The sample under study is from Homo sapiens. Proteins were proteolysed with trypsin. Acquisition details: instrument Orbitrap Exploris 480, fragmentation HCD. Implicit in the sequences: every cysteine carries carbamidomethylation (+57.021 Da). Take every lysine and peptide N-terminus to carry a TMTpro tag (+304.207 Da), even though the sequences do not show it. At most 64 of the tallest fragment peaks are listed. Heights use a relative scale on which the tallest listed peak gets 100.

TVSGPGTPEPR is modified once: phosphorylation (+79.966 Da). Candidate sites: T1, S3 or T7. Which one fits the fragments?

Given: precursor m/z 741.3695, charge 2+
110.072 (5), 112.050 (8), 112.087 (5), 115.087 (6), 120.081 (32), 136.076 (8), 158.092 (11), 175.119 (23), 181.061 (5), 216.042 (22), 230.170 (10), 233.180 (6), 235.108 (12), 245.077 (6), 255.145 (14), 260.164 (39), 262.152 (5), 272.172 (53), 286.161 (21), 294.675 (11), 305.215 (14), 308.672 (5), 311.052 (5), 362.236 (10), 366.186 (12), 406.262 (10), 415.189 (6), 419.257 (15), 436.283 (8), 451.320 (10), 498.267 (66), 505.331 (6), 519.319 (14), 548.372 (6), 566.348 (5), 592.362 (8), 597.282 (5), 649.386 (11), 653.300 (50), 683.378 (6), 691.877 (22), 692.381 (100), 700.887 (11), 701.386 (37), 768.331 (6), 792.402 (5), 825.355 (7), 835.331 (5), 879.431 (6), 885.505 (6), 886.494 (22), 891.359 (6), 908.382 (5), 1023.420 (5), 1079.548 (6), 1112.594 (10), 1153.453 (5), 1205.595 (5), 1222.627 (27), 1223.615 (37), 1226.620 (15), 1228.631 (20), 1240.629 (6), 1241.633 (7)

The signal assigned to b3 at 592.362 and b4 at 649.386 is compatible with T7 and not with S3. T7 fits b1 at 406.262, b3 at 592.362 and b4 at 649.386; the alternative, T1, fails to. The peptide is TVSGPGT(+79.97)PEPR; the site is T7.

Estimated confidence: 99%
Peak labels: 112.087 -> Imm-R-NH3 | 158.092 -> y1-NH3 | 175.119 -> y1 | 255.145 -> y2-NH3 | 272.172 -> y2 | 305.215 -> tag ion | 406.262 -> b1 | 498.267 -> y4 | 505.331 -> b2 | 592.362 -> b3 | 649.386 -> b4 | 692.381 -> precursor-H3PO4++ | 792.402 -> y8-H3PO4 | 879.431 -> y9-H3PO4 | 886.494 -> b7-H3PO4 | 1112.594 -> b9-H3PO4